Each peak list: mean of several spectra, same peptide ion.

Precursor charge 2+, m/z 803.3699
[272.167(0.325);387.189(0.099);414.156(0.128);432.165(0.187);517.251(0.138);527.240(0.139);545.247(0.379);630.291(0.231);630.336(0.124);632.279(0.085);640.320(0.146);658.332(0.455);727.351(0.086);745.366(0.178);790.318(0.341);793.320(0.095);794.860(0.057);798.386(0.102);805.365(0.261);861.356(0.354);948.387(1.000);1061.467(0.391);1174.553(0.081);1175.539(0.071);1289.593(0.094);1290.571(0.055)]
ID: SSAADLLSAC(cam)GWDPR
Certainty: 0.99
Modifications: carbamidomethylation on C10 | Formula: C67H104N20O24S | Matched intensity: 90%
Identified fragments:
m/z 272.167: y2
m/z 387.189: y3
m/z 414.156: b5-H2O
m/z 432.165: b5
m/z 517.251: a6
m/z 527.240: b6-H2O
m/z 545.247: b6
m/z 630.291: y5
m/z 630.336: a7
m/z 640.320: b7-H2O
m/z 658.332: b7
m/z 727.351: b8-H2O
m/z 745.366: b8
m/z 790.318: y6
m/z 798.386: b9-H2O
m/z 861.356: y7
m/z 948.387: y8
m/z 1061.467: y9
m/z 1174.553: y10
m/z 1175.539: y10 M+1
m/z 1289.593: y11

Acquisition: The sample was taken from Zea mays. Precursor fragmentation: CID.